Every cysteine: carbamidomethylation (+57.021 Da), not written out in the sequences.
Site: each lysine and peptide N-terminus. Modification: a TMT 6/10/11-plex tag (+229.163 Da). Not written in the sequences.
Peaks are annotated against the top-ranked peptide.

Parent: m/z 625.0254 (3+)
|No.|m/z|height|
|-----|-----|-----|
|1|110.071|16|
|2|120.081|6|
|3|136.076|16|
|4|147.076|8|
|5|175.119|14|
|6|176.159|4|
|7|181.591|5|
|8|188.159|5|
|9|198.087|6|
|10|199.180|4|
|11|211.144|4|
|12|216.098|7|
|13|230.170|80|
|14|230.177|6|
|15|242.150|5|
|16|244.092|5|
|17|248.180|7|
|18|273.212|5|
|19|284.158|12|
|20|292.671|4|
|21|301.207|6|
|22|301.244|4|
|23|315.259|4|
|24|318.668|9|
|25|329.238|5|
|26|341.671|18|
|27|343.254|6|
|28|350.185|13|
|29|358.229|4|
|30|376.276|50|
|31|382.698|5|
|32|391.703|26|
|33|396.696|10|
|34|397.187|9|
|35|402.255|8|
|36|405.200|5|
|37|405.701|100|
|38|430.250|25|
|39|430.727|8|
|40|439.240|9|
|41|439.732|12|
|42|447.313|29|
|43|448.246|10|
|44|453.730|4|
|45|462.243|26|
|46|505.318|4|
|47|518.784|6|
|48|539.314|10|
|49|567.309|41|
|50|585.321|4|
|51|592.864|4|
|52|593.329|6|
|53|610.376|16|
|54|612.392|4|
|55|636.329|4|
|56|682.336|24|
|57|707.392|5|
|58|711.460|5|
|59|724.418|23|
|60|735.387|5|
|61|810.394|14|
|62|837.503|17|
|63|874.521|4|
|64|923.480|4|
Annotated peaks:
376.276,y(1) +K
447.313,y(2) +A
610.376,y(3) +Y
724.418,y(4) +N
837.503,y(5) +L
301.207,b(1) +A
430.250,b(2) +E
567.309,b(3) +H
284.158,b(3)(2+)
682.336,b(4) +D
341.671,b(4)(2+)
810.394,b(5) +Q
405.701,b(5)(2+)
923.480,b(6) +L
462.243,b(6)(2+)
518.784,b(7)(2+) +L
707.392,y(4)-NH3
396.696,b(5)-H2O(2+)
397.187,b(5)-NH3(2+)
453.730,b(6)-NH3(2+)
273.212,a(1)
402.255,a(2)
539.314,a(3)
216.098,int. DQ-CO
242.150,int. QL
244.092,int. DQ
110.071,H immonium
136.076,Y immonium
230.170,tag ion
Leading candidate: AEHDQLLLNYAK 99%
PTMs: only the fixed ones; Mass error: +1.7 ppm; Matched intensity: 72%; Cleavages seen: 11 of 11; From protein: Lamin-B1 (LMNB1, A0A4X1UHX7); Residues: 112-123; Observed mass: 1872.054 Da; Stretches of unproven order: none

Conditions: Organism: Sus scrofa domesticus. Sample details: material: lung tissue; tmt mix: control and hydrogen sulfide inhalation lung samples; fraction: fraction 4. The peptides come from proteins digested with trypsin. Setup: Orbitrap Fusion Lumos, HCD.